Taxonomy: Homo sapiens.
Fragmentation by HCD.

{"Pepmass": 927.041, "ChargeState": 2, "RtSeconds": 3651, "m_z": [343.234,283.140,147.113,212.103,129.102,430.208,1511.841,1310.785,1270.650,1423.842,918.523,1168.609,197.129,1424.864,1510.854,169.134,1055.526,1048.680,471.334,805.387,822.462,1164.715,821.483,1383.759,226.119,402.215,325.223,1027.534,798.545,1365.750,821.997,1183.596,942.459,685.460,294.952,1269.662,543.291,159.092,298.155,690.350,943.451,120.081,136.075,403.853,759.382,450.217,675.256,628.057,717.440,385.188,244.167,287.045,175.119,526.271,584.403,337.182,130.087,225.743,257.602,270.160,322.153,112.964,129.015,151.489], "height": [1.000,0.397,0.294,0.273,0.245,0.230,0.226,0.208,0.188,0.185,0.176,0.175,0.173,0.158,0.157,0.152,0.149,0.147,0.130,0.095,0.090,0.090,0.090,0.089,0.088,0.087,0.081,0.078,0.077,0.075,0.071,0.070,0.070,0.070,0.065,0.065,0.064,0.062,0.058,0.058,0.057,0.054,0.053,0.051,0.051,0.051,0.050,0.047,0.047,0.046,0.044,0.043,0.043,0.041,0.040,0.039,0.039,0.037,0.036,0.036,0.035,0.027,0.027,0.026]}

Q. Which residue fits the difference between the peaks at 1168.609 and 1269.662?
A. Delta = 101.053; match: threonine (T) (residue mass 101.048).

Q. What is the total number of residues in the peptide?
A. It contains 16 residues.

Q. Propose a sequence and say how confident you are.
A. PNAFLFDHLLTLKPVK
Confidence: 0.99
Could also be: none

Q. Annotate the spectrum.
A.
y1	147.113
y3	343.234
y4	471.334
y5	584.403
y6	685.460
y7	798.545
y9	1048.680
y11	1310.785
y14++	821.483
b2	212.103
b3	283.140
b4	430.208
b5	543.291
b6	690.350
b7	805.387
b8	942.459
b9	1055.526
b10	1168.609
b11	1269.662
b13	1510.854
y1-H2O	129.102
y1-NH3	130.087
y3-H2O	325.223
b5-NH3	526.271
a4	402.215
a9	1027.534
precursor-NH3++	918.523
int PV-CO	169.134
int PV	197.129
Imm-F	120.081